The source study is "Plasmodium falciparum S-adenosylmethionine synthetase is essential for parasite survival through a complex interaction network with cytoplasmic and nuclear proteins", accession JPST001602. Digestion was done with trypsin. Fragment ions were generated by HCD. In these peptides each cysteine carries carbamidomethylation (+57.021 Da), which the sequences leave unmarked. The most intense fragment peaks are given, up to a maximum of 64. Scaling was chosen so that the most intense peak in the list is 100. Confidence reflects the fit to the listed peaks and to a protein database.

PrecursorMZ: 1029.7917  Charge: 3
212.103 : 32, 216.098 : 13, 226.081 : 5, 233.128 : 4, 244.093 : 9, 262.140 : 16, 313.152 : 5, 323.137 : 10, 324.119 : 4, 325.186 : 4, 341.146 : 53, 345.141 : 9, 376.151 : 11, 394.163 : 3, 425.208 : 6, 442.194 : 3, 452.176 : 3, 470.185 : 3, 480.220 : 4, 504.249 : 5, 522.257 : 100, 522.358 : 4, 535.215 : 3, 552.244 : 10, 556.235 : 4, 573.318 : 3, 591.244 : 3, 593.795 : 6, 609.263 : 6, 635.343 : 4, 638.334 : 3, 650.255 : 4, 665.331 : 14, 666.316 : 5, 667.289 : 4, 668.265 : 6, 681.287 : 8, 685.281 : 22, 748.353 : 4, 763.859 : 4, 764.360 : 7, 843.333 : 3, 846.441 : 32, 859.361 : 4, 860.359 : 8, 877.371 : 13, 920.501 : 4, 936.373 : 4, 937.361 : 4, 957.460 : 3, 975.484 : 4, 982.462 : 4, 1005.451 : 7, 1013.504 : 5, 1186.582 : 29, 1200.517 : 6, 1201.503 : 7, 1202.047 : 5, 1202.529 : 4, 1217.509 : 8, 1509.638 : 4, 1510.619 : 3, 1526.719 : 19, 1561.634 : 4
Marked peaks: 262.140 [y2]; 425.208 [y3]; 522.257 [y4]; 635.343 [y5]; 846.441 [y7]; 975.484 [y8]; 1186.582 [y10]; 593.795 [y10++]; 1526.719 [y13]; 763.859 [y13++]; 1202.047 [y22++]; 216.098 [b2]; 345.141 [b3]; 442.194 [b4]; 556.235 [b5]; 685.281 [b6]; 1561.634 [b15]; 504.249 [y4-H2O]; 957.460 [y8-H2O]; 668.265 [b6-NH3]; 936.373 [b9-NH3]; 212.103 [int PN]; 226.081 [int NE-H2O]; 244.093 [int NE]; 323.137 [int NEP-H2O]; 325.186 [int PNI]; 341.146 [int NEP]; 376.151 [int PYD]; 480.220 [int PNGPN]; 552.244 [int PNEPN]; 609.263 [int PNEPNG]; 665.331 [int PNEPNI]; 681.287 [int PNEPNE]
Putative peptide: TNEPNEPNGPNGPNEPNEPNEPNIPYDK (90%)
Modified residues: none | Chemical formula: C130H191N37O51 | Theoretical neutral mass: 3086.3490 Da | Precursor error: +1.4 ppm | Matched intensity: 76% | Backbone bonds with an ion: 13 of 27 | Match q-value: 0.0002 | Measured neutral mass: 3086.353 Da | Residues the ladder does not order: T1-N2, P7-E15, P16-E18, P19-N20, P22-N23, D27-K28